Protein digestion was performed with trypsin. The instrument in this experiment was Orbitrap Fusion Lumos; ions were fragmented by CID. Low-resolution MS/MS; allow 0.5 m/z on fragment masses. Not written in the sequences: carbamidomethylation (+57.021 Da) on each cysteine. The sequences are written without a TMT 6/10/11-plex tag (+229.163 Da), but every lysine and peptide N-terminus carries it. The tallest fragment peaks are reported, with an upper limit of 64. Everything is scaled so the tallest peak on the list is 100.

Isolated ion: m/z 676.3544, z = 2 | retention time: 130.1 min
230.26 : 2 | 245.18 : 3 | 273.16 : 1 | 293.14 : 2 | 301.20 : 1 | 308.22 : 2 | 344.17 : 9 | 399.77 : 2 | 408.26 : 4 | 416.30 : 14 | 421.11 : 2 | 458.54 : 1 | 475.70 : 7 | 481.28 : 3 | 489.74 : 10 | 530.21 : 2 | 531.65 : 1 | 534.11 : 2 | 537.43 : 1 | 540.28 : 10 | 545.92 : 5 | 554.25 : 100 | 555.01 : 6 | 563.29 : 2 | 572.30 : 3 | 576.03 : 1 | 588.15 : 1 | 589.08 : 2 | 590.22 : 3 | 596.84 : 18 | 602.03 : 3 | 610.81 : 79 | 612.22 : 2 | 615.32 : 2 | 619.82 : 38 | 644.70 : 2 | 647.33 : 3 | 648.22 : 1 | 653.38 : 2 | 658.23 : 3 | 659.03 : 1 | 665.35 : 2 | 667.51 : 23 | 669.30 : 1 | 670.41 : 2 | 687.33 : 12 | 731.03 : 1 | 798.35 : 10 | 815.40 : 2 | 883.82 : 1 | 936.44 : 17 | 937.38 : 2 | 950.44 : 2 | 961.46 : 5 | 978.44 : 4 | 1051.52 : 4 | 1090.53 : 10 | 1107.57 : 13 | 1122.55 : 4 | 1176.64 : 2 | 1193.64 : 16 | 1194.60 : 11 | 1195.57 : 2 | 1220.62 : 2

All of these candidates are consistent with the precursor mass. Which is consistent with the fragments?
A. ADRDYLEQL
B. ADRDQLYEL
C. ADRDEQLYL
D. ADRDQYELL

Which one? D, ADRDQYELL.

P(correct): 0.99
Fragment annotation: 245.18 (y(2) +LL); 936.44 (y(7)); 1051.52 (y(8) +D); 416.30 (b(2) +AD); 572.30 (b(3) +R); 687.33 (b(4) +D); 344.17 (b(4)^2); 815.40 (b(5) +Q); 408.26 (b(5)^2); 978.44 (b(6) +Y); 489.74 (b(6)^2); 1107.57 (b(7) +E); 1220.62 (b(8) +L); 610.81 (b(8)^2); 647.33 (y(5)-H2O); 798.35 (b(5)-NH3); 961.46 (b(6)-NH3); 1090.53 (b(7)-NH3); 950.44 (a(6)); 554.25 (b(3)-H2O or b(7)^2); 667.51 (parent-H2O^2); 648.22 (y(5)-H2O iso1); 937.38 (y(7) iso1)